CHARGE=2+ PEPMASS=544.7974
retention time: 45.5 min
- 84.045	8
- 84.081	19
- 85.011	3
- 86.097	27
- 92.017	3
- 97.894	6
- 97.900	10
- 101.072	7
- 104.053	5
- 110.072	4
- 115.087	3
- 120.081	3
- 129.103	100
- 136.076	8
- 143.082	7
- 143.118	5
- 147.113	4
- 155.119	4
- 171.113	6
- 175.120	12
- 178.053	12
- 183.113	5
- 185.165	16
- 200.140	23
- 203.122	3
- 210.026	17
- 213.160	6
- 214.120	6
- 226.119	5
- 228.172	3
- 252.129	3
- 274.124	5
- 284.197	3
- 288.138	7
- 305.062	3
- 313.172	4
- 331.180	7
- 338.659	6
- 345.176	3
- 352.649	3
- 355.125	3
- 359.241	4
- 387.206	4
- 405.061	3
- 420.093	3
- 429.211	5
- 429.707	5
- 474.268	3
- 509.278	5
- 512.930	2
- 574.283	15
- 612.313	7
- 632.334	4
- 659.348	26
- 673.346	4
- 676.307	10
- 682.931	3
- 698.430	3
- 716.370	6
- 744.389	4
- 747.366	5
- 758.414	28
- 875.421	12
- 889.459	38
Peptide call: AKMVNADLAR
Match probability: 99%
Calculated monoisotopic mass: 1087.5808 Da
Precursor error: -0.5 ppm
Intensity explained: 35%
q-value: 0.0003
Residues the ladder does not order: N5-A6, L8-A9
Ions assigned: [(889.459, "y8"), (758.414, "y7"), (86.097, "immonium L/I"), (659.348, "y6"), (200.140, "b2"), (84.081, "immonium K-NH3"), (175.120, "y1"), (331.180, "b3"), (509.278, "y9++"), (183.113, "b2-NH3"), (104.053, "immonium M"), (359.241, "y3"), (313.172, "b3-H2O"), (474.268, "y4")]

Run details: Sample: Arabidopsis thaliana. Flowers ground in liquid nitrogen, lysed, anti-GFP or anti-FLAG magnetic microbead IP (μMACS), elution, trypsin digestion; nanoLC-MS/MS on EASY-nanoLC-1000 with Q Exactive Plus; Mascot/Proline, spectral counting. Protease: trypsin.